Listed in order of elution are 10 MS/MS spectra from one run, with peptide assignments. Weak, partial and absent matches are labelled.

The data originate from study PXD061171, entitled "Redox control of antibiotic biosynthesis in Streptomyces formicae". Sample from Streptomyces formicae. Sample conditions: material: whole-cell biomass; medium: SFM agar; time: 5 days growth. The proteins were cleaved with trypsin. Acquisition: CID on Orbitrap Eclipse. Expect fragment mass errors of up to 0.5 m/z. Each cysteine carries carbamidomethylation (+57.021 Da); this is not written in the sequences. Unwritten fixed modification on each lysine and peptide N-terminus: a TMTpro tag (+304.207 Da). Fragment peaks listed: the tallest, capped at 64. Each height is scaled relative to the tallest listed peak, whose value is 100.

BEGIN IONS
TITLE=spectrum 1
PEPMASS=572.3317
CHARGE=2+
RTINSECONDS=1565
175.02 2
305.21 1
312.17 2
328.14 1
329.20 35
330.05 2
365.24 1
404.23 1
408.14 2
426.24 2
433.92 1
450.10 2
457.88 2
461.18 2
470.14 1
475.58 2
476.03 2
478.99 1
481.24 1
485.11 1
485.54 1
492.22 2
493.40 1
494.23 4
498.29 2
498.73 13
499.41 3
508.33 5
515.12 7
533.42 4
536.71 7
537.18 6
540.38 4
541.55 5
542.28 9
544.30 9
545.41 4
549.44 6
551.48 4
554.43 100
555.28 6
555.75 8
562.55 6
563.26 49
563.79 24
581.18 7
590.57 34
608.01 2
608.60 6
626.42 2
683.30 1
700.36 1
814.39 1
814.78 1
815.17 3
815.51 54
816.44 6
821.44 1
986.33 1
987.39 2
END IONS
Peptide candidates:
1. RAPADGPR - 0.40
Identified fragments:
175.02 y1 +R
329.20 y3 +GP
461.18 b1 +R
815.51 b5
426.24 y4-H2O
498.29 y5-NH3
563.26 precursor-H2O^2
816.44 b5 13C

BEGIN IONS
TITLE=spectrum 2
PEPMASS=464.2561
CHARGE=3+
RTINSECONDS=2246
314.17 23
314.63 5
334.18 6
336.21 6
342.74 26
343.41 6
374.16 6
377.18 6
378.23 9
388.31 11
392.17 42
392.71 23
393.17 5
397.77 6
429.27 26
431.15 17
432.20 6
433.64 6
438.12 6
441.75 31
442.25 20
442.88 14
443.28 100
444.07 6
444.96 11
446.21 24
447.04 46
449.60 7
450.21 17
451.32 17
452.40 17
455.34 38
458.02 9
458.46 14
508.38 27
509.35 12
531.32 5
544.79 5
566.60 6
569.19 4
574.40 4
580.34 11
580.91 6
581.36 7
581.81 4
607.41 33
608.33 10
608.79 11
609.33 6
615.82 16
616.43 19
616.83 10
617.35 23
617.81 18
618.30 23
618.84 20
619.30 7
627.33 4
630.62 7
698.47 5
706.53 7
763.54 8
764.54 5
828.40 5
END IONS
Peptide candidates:
1. RGPAMAEAAGR - 0.60
Identified fragments:
374.16 y4
574.40 y6 +AE
444.96 b6^2
544.79 b8^2 +EA
580.34 b9^2 +A
608.79 b10^2 +G
458.46 precursor-H2O^3

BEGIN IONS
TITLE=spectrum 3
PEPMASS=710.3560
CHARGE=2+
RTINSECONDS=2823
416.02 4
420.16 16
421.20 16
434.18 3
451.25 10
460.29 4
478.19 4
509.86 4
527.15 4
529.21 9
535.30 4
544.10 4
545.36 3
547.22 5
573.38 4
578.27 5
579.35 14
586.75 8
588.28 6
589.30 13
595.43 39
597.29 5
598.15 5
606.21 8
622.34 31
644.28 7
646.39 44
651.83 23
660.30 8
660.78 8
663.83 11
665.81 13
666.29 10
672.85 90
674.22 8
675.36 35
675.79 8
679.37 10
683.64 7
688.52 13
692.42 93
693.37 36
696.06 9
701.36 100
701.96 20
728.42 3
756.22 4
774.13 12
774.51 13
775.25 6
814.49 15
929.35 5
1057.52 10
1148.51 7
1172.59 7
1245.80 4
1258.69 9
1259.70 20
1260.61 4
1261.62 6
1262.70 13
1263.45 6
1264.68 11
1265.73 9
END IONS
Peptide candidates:
1. NGGLPADGADATG - 0.90
Theoretical neutral mass: 1418.6962 Da; Source protein: Putative BldB protein (KY5_5863c, A0A291QGP6); Position in protein: 92-104; Order taken from the database: N1-L4, P5-A6, D7-G8, A11-G13
Identified fragments:
434.18 y5
606.21 y7 +DG
646.39 b4
814.49 b6 +PA
1057.52 b9 +DGA
1172.59 b10 +D
588.28 y7-H2O
756.22 y9-H2O
701.36 precursor-H2O^2

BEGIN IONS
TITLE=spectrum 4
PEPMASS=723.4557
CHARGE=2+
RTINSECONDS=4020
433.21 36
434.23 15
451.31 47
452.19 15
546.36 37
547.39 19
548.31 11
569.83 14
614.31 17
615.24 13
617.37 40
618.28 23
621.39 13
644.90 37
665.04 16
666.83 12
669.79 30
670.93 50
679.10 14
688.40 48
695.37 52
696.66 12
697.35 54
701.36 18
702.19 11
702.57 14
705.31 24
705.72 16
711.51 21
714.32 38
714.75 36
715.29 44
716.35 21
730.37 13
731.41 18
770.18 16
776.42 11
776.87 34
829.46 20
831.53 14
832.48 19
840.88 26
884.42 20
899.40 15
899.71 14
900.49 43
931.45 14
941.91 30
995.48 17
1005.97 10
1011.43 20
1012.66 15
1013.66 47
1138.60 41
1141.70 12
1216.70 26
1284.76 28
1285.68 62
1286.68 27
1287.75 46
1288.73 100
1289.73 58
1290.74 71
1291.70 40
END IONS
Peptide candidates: no reliable match

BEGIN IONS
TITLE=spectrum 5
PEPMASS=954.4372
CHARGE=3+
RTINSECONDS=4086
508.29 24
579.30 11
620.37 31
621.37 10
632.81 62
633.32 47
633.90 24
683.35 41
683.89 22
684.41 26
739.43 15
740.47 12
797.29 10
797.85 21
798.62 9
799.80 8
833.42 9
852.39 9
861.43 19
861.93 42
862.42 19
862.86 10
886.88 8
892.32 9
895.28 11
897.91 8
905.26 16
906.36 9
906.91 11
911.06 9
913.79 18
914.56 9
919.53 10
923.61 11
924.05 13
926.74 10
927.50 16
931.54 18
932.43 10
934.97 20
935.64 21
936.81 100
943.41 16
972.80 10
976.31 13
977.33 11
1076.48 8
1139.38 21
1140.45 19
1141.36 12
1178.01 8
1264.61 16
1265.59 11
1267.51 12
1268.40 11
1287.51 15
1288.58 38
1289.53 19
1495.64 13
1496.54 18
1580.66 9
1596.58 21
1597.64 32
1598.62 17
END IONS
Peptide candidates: no reliable match

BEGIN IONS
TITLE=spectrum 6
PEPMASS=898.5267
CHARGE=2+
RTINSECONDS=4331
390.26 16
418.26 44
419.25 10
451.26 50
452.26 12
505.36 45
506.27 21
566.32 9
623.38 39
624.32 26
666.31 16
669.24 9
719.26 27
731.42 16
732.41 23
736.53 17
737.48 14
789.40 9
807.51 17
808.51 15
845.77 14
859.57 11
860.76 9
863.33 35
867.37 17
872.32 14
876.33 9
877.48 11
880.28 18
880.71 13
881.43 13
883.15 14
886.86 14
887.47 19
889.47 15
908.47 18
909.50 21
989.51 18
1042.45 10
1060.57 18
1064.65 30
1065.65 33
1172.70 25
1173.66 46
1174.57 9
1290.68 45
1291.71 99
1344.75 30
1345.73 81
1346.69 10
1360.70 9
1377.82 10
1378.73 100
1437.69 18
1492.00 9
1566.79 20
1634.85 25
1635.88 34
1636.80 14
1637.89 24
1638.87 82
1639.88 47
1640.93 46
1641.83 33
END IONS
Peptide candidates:
1. LSPEGVTALGDK picked at isotope +1 - 0.90
Theoretical neutral mass: 1794.0384 Da; Order taken from the database: P3-E4, G5-V6
Identified fragments:
451.26 y1 +K
566.32 y2 +D
623.38 y3 +G
736.53 y4 +L
807.51 y5 +A
908.47 y6 +T
1064.65 y8 +GV
1290.68 y10 +PE
1377.82 y11 +S
418.26 b1 +L
505.36 b2 +S
731.42 b4 +PE
887.47 b6 +GV
1172.70 b9 +TAL
1344.75 b11 +GD
789.40 y5-H2O
1360.70 y11-NH3
390.26 a1
859.57 a6
419.25 b1 13C
452.26 y1 13C

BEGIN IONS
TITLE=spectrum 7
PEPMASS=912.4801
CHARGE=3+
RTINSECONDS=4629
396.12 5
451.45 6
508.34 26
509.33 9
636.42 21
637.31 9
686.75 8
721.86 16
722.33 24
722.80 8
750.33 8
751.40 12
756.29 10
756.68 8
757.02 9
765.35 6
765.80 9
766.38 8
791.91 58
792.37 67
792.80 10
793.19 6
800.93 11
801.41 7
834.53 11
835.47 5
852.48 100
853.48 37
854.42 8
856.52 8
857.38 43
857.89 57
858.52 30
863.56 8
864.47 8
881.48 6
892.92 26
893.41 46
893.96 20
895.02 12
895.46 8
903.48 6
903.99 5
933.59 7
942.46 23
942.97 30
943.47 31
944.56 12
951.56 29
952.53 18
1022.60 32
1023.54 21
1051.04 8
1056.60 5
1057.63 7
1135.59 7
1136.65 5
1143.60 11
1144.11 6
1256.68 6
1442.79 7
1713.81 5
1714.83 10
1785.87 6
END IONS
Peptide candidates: no confident match

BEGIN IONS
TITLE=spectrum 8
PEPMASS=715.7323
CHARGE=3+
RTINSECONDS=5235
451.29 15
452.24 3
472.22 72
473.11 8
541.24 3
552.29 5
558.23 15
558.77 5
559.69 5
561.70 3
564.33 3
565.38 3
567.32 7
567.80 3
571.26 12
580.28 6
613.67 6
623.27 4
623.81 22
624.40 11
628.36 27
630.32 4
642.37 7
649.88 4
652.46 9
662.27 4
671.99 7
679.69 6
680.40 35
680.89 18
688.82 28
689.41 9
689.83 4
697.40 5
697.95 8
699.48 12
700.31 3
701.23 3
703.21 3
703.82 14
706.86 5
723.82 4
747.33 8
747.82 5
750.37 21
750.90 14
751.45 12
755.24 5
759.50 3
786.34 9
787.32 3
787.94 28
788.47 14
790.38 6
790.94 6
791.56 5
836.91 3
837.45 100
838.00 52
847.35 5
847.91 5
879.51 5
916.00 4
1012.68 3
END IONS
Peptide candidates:
1. DAGLAAASTALLSAGVPAER - 0.90
Theoretical neutral mass: 2144.1762 Da; Source protein: Transcriptional regulator, TetR family (KY5_5562c, A0A291QFK3); Position in protein: 171-190; Order taken from the database: D1-A10, P17-R20
Identified fragments:
472.22 y4
571.26 y5 +V
628.36 y6 +G
699.48 y7 +A
786.34 y8 +S
567.32 b10^2
623.81 b11^2 +L
680.40 b12^2 +L
787.94 b15^2 +SAG
837.45 b16^2 +V
558.23 b10-H2O^2
750.37 b14-H2O^2
473.11 y4 13C
700.31 y7 13C
787.32 y8 13C

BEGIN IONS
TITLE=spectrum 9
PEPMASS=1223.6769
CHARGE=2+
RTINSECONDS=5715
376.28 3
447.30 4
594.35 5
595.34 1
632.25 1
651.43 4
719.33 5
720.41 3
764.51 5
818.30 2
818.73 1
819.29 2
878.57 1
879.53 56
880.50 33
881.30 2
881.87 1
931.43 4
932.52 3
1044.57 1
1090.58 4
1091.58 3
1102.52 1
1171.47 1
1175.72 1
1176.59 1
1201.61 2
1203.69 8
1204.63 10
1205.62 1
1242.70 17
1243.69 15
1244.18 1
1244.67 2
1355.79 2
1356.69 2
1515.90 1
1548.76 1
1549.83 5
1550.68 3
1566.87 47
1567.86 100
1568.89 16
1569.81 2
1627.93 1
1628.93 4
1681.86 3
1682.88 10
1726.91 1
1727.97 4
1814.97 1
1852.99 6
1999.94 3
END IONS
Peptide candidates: unidentified

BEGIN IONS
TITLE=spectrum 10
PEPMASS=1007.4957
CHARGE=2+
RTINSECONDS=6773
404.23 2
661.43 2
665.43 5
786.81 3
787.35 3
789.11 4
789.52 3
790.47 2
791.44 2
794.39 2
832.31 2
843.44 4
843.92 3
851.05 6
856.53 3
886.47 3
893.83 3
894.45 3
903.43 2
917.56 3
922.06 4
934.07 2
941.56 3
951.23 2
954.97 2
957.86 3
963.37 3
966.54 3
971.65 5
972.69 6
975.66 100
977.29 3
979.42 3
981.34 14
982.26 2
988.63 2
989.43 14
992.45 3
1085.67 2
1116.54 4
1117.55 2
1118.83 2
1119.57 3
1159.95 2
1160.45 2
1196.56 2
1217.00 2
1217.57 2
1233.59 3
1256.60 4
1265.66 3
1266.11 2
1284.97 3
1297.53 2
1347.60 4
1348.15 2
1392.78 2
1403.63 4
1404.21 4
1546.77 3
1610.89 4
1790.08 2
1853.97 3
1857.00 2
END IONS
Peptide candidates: unknown